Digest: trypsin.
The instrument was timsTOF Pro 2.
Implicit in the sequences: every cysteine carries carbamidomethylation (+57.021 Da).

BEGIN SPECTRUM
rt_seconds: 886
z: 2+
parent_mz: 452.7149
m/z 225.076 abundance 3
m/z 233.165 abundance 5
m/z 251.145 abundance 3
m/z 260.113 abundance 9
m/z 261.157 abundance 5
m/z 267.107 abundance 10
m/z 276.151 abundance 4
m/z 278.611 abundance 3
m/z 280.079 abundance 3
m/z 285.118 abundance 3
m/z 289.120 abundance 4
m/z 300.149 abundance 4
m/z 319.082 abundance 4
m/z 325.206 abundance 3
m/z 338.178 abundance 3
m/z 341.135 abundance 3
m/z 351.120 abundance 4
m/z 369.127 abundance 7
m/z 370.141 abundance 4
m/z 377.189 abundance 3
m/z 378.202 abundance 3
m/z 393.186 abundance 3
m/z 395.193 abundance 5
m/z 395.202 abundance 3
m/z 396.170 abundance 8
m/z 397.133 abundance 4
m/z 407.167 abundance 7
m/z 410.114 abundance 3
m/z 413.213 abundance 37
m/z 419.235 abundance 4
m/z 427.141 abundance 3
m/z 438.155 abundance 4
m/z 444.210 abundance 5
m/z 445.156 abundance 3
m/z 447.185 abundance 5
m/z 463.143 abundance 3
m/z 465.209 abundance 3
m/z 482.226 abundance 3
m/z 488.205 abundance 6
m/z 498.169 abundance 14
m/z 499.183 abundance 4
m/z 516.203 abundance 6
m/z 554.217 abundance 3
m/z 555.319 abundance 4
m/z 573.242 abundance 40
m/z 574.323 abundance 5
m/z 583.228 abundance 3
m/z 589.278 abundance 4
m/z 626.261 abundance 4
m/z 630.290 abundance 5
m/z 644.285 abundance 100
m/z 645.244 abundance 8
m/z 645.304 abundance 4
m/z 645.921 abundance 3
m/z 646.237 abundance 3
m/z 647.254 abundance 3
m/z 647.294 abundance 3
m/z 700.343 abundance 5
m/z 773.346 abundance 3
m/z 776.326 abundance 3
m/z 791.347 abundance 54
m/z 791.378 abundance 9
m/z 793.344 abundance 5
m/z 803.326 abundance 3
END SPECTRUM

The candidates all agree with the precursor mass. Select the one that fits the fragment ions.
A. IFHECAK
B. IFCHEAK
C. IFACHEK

Pick C, IFACHEK. Totals of matched b and y ions: 3 for A, 3 for B and 6 for C.

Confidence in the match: very strong, 98%
Ion assignments:
276.151 y2
413.213 y3
573.242 y4
644.285 y5
791.347 y6
261.157 b2
395.202 y3-H2O
278.611 y4-NH3(2+)
626.261 y5-H2O
773.346 y6-H2O
233.165 a2
444.210 p-NH3(2+)
267.107 internal HE
516.203 internal FACH